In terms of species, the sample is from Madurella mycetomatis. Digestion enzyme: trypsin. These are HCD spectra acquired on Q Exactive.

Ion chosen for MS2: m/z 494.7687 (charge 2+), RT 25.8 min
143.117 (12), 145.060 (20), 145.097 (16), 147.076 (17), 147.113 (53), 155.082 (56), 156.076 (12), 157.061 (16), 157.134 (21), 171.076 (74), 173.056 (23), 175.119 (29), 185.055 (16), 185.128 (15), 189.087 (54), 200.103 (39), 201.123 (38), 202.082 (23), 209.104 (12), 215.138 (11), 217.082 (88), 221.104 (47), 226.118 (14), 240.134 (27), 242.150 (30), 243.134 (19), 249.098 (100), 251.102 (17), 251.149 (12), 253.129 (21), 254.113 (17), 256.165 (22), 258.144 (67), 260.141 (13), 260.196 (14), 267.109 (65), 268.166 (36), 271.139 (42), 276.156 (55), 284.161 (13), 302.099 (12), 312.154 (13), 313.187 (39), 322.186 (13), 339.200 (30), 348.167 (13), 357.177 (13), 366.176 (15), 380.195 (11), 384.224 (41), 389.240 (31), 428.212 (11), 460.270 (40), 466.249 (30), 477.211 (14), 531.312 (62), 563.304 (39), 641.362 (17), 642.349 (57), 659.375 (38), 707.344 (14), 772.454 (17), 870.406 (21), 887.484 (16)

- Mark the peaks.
  y1 = 147.113 | a2 = 189.087 | b2 = 217.082 | internal AAI = 256.165 | y2-H2O = 258.144 | internal QAA = 271.139 | y2 = 276.156 | b3-H2O = 312.154 | internal IQA = 313.187 | internal DIQ = 357.177 | internal IQAA = 384.224 | y3 = 389.240 | internal DIQA = 428.212 | y5 = 531.312 | y6-H2O = 641.362 | y6-NH3 = 642.349 | y6 = 659.375 | y7 = 772.454 | y8 = 887.484

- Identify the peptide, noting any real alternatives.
  TDIQAAIEK [0.99]

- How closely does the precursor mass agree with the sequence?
  The computed m/z is 494.7691; the error is therefore -0.8 ppm.

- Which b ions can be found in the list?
  b2.

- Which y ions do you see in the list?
  y1, y2, y3, y5, y6, y7 and y8.